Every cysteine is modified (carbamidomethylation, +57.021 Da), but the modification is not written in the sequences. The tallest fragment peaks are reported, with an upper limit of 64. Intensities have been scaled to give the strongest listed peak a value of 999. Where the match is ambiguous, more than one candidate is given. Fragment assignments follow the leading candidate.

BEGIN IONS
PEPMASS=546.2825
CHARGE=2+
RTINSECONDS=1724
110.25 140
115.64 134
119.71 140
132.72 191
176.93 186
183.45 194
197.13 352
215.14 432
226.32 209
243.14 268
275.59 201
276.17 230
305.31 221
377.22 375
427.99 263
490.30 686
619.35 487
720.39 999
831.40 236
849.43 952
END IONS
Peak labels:
mz,ion
276.17,y2
377.22,y3
490.30,y4
619.35,y5
720.39,y6
849.43,y7
243.14,b2
215.14,a2
Candidates, best first: {"ELETELTTR": "99%"}
Mods: none
Calculated mass: 1090.5506 Da
Error: -0.2 ppm
Bond coverage: 6 of 8
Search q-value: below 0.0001
Source protein: Proteasome subunit beta (prcB, A0A0D8FX72)
Protein's organism: Ferrimicrobium acidiphilum
Observed mass: 1090.550 Da
Order taken from the database: E1-L2, T8-R9

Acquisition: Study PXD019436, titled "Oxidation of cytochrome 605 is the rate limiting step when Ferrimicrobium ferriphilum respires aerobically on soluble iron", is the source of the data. The sample is from Ferrimicrobium acidiphilum DSM 19497. Experimental condition: strain: DSM 19497; material: cells. Digestion enzyme: trypsin. Data were collected with HCD fragmentation on Orbitrap Fusion.